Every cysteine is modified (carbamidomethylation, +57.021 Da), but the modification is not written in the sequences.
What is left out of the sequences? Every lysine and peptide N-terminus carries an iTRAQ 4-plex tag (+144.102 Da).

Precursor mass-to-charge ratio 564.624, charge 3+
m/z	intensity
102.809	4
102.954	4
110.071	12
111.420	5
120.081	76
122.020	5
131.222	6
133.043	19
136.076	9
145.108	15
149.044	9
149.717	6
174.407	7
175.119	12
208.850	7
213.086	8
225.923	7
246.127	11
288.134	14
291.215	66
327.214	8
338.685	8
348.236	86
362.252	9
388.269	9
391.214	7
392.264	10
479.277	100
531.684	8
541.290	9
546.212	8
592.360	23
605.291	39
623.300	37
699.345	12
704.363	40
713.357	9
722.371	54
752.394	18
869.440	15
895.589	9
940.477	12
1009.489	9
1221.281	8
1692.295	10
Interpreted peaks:
mz,ion
291.215,y(1)+
348.236,y(2)+
479.277,y(3)+
592.360,y(4)+
752.394,y(5)+
391.214,b(2)+
623.300,b(4)+
722.371,b(5)+
869.440,b(6)+
940.477,b(7)+
327.214,b(2)-CH4SO+
605.291,b(4)-H2O+
704.363,b(5)-H2O+
120.081,imm. F
133.043,imm. C(cam)
145.108,intact tag
Match: M[Oxidation]VMTVFACLMGK (0.90); MVM[Oxidation]TVFACLMGK (0.05)
Same sequence; the site is what is uncertain.
Modified residues: oxidation on M1; Chemical formula: C68[13C]6H126N16[15N]2O18S4; Matched intensity: 72%; Measured neutral mass: 1690.850 Da

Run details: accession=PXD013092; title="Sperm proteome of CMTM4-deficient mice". Organism: Mus musculus. The sample: material: sperm; itraq mix: Cmtm4 knockout and wild type. Digestion enzyme: trypsin. The mass spectrometer used for acquisition was Q Exactive.